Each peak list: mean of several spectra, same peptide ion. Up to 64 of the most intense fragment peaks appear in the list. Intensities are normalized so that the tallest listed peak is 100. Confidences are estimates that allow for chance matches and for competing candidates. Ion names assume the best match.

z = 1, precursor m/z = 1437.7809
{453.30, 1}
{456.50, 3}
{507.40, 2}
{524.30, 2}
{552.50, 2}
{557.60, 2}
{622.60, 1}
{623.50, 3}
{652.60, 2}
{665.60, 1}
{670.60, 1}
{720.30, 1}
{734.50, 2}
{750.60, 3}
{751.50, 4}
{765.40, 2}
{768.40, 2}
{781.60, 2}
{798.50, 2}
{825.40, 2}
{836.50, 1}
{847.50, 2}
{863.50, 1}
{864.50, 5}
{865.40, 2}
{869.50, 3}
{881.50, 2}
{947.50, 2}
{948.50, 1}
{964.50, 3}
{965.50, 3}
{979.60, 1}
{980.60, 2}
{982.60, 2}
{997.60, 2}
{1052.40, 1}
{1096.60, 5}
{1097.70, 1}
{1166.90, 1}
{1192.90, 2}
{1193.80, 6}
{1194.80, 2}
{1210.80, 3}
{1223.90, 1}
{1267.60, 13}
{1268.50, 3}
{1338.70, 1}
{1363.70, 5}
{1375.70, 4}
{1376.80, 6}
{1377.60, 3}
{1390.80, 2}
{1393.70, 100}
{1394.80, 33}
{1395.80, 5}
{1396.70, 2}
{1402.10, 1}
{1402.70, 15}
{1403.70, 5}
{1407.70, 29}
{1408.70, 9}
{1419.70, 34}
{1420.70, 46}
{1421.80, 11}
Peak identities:
m/z 798.50: y7
m/z 869.50: y8
m/z 964.50: b10-H2O
m/z 997.60: y9
m/z 1096.60: y10
m/z 1097.70: y10 13C
m/z 1267.60: y12
m/z 1268.50: y12 13C
m/z 1419.70: prec-H2O
m/z 1420.70: prec-NH3
Candidates, best first:
* VAGNVQAQITPSPR, secure
Organism: Gallus gallus | Order taken from the database: V1-A2, G3-N4, Q8-R14

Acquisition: Sample source (organism): Gallus gallus. Spectra were acquired by CID fragmentation. MS2 resolution: low (0.5 m/z tolerance).